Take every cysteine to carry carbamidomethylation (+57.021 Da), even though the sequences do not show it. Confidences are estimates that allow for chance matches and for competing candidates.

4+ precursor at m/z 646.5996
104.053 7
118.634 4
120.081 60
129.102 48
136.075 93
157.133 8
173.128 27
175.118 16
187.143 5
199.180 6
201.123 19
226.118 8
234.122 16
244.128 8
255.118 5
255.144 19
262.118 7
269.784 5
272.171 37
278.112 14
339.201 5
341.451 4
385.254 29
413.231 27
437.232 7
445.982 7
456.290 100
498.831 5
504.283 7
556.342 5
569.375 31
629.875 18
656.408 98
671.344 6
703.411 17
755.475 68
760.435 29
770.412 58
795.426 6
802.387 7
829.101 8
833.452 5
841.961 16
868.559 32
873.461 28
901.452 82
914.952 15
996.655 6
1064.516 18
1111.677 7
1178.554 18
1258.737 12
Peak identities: y(4) at 456.290, y(6) at 656.408, Y immonium at 136.075, b(8) at 901.452, y(7) at 755.475, F immonium at 120.081, b(7) at 770.412, y(2) at 272.171, y(8) at 868.559, y(5) at 569.375, y(13)^2 at 760.435, y(3) at 385.254, a(8) at 873.461, a(2) at 173.128, b(2) at 201.123, y(2)-NH3 at 255.144, y(11)^2 at 629.875, b(9) at 1064.516, b(10) at 1178.554, y(12)^2 at 703.411, y(1) at 175.118, int. NF-CO at 234.122, y(14)^2 at 841.961, b(15)^2 at 914.952, int. YN at 278.112, y(11) at 1258.737, int. DK at 244.128, y(10) at 1111.677, M immonium at 104.053, int. FDKL at 504.283, int. NF at 262.118, y(9) at 996.655, y(14)-NH3^2 at 833.452, y(10)^2 at 556.342, y(9)^2 at 498.831
Candidate: VTLRGENMYNFFDKLVSIALPR
Estimated confidence: 99%
Molecular formula: C118H187N31O32S
Intensity explained: 86%
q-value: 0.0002
Order taken from the database: V1-T2, L3-N7

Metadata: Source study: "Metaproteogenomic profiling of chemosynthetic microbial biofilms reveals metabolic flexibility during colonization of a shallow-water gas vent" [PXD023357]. Conditions of this sample: organism: microbial mat metagenome (Epsilon- and Gammaproteobacteria); material: filamentous microbial biofilm; setting: shallow-water marine gas vent, about 3 m depth; extract: total protein, Laemmli buffer and urea, in-gel trypsin digest; method: label-free nanoLC-MS/MS, C18, Q Exactive HF, data-dependent acquisition. Protein cleavage by trypsin.